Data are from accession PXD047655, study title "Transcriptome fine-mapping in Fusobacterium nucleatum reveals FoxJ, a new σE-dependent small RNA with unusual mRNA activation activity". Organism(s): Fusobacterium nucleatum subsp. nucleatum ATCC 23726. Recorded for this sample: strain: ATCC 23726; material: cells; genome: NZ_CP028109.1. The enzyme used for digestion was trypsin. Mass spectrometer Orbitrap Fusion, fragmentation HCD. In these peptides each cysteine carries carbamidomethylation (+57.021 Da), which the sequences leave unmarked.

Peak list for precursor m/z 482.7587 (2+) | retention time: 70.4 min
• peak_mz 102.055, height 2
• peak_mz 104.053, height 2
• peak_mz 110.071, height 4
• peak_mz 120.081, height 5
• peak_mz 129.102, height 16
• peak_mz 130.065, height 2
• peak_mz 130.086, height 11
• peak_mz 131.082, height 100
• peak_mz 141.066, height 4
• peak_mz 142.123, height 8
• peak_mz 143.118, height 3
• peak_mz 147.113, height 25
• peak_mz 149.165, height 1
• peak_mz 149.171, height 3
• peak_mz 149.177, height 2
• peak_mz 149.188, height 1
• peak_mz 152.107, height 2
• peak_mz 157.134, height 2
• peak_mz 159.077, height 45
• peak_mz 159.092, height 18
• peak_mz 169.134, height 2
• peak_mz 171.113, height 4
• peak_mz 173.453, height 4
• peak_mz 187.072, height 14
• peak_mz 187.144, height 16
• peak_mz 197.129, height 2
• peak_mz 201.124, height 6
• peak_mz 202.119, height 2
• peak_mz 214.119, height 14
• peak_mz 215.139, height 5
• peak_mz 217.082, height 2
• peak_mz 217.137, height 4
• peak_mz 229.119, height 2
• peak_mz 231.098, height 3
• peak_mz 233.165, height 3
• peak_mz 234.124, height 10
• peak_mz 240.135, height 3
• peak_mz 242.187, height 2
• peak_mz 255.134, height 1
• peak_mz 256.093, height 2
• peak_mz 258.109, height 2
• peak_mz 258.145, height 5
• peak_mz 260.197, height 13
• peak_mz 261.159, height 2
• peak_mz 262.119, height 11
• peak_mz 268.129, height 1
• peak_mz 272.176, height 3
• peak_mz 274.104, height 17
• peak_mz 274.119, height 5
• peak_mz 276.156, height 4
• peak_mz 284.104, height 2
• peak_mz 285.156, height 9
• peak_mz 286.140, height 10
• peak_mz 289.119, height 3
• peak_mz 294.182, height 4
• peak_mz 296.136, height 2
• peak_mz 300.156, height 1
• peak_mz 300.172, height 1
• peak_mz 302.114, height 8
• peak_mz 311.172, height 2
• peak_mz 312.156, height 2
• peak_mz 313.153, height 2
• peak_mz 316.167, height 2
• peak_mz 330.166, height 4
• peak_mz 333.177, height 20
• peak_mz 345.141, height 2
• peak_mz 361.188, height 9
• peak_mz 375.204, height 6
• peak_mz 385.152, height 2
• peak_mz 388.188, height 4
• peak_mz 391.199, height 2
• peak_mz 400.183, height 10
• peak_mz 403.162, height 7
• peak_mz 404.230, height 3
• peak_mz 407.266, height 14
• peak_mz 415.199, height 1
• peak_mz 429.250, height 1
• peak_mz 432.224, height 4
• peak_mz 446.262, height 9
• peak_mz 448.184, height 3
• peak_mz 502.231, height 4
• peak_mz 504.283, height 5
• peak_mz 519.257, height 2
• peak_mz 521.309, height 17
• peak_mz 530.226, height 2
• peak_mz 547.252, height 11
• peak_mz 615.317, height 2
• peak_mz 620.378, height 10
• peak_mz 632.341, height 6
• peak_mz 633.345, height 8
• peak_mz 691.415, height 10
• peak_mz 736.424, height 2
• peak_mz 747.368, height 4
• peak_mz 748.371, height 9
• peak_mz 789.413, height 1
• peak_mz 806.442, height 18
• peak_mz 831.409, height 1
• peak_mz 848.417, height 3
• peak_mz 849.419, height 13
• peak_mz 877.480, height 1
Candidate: SADAVNFLK
Estimated confidence: 0.99
Runners-up: nothing close
PTMs: none; Formula: C43H69N11O14; Calculated monoisotopic mass: 963.5025 Da; Precursor mass error: +0.3 ppm; Matched intensity: 61%; Source protein: Rhodanese-like protein (HMPREF0397_1546, D5REB1); Position in protein: 239-247; Taxon: Fusobacterium nucleatum; Measured neutral mass: 963.503 Da; Order not fixed by the main ion series: none
Peak annotations: 120.08 -> imm(F), 129.10 -> y1-H2O, 130.09 -> y1-NH3, 131.08 -> a2, 141.07 -> b2-H2O, 143.12 -> int. AV-CO, 147.11 -> y1, 159.08 -> b2, 171.11 -> int. AV, 187.07 -> int. AD, 214.12 -> int. VN, 234.12 -> int. NF-CO, 242.19 -> y2-H2O, 256.09 -> b3-H2O, 258.11 -> int. ADA, 260.20 -> y2, 261.16 -> y4²⁺, 262.12 -> int. NF, 274.10 -> b3, 285.16 -> int. AVN, 286.14 -> int. DAV, 345.14 -> b4, 361.19 -> int. VNF, 375.20 -> int. NFL, 400.18 -> int. DAVN, 407.27 -> y3, 432.22 -> int. AVNF, 504.28 -> y4-NH3, 521.31 -> y4, 620.38 -> y5, 691.42 -> y6, 789.41 -> y7-NH3, 806.44 -> y7, 877.48 -> y8
Looks chimeric with: ITDWLGEK, 2+, precursor 481.25. Ions: 215.14 -> b2, 276.16 -> y2, 330.17 -> b3, 333.18 -> y3, 446.26 -> y4, 632.34 -> y5, 747.37 -> y6, 848.42 -> y7